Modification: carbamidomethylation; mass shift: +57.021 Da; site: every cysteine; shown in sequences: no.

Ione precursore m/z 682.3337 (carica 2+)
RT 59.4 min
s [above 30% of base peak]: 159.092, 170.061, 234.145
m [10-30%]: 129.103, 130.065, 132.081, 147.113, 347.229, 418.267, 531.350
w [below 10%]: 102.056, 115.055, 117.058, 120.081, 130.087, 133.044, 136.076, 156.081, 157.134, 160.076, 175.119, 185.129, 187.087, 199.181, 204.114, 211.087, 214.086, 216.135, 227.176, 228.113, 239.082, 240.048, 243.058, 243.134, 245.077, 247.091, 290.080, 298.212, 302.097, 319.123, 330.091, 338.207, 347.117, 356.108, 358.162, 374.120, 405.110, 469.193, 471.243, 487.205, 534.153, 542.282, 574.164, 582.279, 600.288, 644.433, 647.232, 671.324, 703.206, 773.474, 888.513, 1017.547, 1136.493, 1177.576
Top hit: WCEDELLALSK
Posterior probability: 0.99
Molecular formula: C60H94N14O20S
Calculated monoisotopic mass: 1362.6490 Da
Precursor error: +2.9 ppm
Explained intensity: 61%
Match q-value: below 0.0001
Source protein: Glycogen synthase (glgA, A0AA87TE03)
Position in protein: 343-353
Assigned peaks: [(102.056, "Imm-E"), (129.103, "y1-H2O+"), (130.087, "y1-NH3+"), (133.044, "Imm-C(cam)"), (147.113, "y1+"), (157.134, "LA-CO internal"), (159.092, "Imm-W"), (185.129, "LA internal"), (199.181, "LL-CO internal"), (216.135, "y2-H2O+"), (227.176, "LL internal"), (234.145, "y2+"), (243.134, "EL internal"), (245.077, "ED internal"), (290.080, "CE internal"), (298.212, "LLA internal"), (319.123, "a2+"), (347.117, "b2+"), (347.229, "y3+"), (356.108, "EDE-H2O internal"), (358.162, "DEL internal"), (374.120, "EDE internal"), (405.110, "CED internal"), (418.267, "y4+"), (471.243, "DELL internal"), (487.205, "EDEL internal"), (531.350, "y5+"), (534.153, "CEDE internal"), (644.433, "y6+"), (773.474, "y7+"), (1017.547, "y9+"), (1177.576, "y10+")]

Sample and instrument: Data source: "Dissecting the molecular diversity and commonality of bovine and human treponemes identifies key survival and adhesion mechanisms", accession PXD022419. Protein cleavage by trypsin. The experiment used Q Exactive as its mass spectrometer.